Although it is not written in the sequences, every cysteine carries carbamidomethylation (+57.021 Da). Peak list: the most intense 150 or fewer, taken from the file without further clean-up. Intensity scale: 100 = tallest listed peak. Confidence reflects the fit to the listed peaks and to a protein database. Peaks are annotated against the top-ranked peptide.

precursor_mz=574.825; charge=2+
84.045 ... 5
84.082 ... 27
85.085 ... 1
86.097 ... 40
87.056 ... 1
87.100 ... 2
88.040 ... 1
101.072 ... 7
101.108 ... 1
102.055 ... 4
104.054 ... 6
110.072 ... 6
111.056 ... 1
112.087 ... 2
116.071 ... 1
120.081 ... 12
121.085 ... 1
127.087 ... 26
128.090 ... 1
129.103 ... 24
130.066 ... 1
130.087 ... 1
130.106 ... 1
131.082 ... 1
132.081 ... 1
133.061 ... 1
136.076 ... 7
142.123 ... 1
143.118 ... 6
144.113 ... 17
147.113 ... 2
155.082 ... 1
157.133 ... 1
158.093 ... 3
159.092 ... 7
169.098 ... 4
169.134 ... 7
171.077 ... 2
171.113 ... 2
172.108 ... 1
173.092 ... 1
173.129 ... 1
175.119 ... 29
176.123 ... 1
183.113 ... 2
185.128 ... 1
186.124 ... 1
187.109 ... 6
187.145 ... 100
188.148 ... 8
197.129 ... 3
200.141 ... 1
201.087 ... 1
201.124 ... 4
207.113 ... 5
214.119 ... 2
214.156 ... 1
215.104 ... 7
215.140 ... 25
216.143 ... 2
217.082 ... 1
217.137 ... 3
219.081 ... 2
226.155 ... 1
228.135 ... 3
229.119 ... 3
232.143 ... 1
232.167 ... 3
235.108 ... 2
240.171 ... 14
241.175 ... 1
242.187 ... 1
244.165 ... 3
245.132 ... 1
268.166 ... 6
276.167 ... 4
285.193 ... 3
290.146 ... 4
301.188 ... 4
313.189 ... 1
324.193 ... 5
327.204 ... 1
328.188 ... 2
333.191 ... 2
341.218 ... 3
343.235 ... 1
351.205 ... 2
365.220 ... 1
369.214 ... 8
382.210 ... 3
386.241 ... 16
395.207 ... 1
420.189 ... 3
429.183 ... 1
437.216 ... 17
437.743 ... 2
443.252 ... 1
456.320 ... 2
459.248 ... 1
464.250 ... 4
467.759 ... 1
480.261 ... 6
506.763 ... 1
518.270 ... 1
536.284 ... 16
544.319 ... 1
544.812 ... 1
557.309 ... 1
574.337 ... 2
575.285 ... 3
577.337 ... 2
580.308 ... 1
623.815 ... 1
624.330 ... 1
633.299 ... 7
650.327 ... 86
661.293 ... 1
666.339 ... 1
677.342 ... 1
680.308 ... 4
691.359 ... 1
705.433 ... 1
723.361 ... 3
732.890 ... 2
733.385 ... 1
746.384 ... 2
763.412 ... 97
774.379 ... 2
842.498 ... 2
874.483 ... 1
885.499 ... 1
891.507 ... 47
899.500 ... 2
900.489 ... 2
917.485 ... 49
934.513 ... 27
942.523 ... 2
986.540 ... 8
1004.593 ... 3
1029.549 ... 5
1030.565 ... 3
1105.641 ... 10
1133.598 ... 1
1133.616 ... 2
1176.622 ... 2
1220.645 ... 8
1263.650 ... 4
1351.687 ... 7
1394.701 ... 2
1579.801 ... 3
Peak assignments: 175.119 y1, 290.146 y2, 437.216 y3, 536.284 y4, 650.327 y5, 763.412 y6, 382.210 y6²⁺, 934.513 y7, 467.759 y7²⁺, 215.140 b2, 386.241 b3, 158.093 y1-NH3, 420.189 y3-NH3, 518.270 y4-H2O, 633.299 y5-NH3, 746.384 y6-NH3, 917.485 y7-NH3, 459.248 y7-NH3²⁺, 1030.565 y8-NH3, 197.129 b2-H2O, 369.214 b3-NH3, 187.145 a2, 186.124 int. NV-CO, 200.141 int. IN-CO, 214.119 int. NV, 228.135 int. IN, 285.193 int. LK[Carbamyl], 327.204 int. INV, 86.097 Imm-L/I, 87.056 Imm-N, 88.040 Imm-D, 112.087 Imm-R-NH3, 120.081 Imm-F, 87.100 Imm-L/I+i, 121.085 Imm-F+i, 176.123 y1+i, 188.148 a2+i, 216.143 b2+i
Possible identities:
1. TLK[Carbamyl]INVFDR | good
Mods: carbamylation on K3
Intensity explained: 58%
Backbone bonds with an ion: 7 of 8
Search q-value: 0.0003
Source protein: Ribosome-recycling factor (frr, A0ABD0BS30)
Measured neutral mass: 1147.635 Da
Residues the ladder does not order: T1-L2

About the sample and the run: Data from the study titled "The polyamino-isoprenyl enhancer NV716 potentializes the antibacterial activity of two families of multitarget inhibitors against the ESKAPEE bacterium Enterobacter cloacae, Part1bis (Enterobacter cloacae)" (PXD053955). The sample under study is from Enterobacter cloacae. Sample conditions: strain: ATCC 23355; material: cell lysate; extract: streptavidin enrichment of click-labelled proteins. Proteins were proteolysed with trypsin. The instrument was Q Exactive Plus. The software merged each recognised isotope cluster into one peak at charge 1.